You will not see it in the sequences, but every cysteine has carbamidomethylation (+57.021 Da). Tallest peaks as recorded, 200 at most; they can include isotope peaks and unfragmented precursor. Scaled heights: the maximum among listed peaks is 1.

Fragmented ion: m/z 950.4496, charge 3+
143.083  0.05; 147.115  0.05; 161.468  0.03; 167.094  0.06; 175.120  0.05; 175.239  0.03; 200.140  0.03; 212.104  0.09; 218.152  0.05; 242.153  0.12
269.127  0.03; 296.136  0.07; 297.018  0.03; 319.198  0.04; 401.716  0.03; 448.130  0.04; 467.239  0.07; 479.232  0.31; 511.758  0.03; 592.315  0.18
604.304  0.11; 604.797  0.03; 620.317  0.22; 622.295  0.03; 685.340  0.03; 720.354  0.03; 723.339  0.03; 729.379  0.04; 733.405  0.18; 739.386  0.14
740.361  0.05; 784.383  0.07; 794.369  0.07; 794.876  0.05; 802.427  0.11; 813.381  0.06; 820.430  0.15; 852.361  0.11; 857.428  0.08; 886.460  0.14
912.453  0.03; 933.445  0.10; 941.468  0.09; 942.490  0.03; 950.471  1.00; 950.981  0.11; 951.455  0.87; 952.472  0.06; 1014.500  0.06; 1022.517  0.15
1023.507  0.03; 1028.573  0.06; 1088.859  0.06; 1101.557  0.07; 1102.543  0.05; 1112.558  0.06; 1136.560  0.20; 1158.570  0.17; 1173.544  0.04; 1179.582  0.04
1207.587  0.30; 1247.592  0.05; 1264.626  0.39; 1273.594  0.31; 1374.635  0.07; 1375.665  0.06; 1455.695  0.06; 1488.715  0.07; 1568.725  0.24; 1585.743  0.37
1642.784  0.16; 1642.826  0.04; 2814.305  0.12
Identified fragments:
y1 147.115
y2 218.152
y3 319.198
y4 479.232
y5 592.315
y6 739.386
y7 886.460
y8 1014.500
y9 1101.557
y10 1158.570
b9 952.472
b10 1023.507
b12^2 604.797
y2-H2O 200.140
y14-NH3^2 784.383
b13-H2O 1247.592
int(GPN) 269.127
Peptide matches:
1. [Acetyl]-HTGP[Oxidation]GILSMANAGPNTNGSQFFICTAK - 20%
2. [Acetyl]-HTGPGILSM[Oxidation]ANAGPNTNGSQFFICTAK - 10%
Too few site-determining ions to place the modification firmly.

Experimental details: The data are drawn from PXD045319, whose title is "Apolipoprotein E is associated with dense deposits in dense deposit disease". The sample comes from Homo sapiens. The sample: material: laser-microdissected glomeruli (FFPE kidney biopsy); clinical group: C3 glomerulonephritis. Protein digestion was performed with trypsin.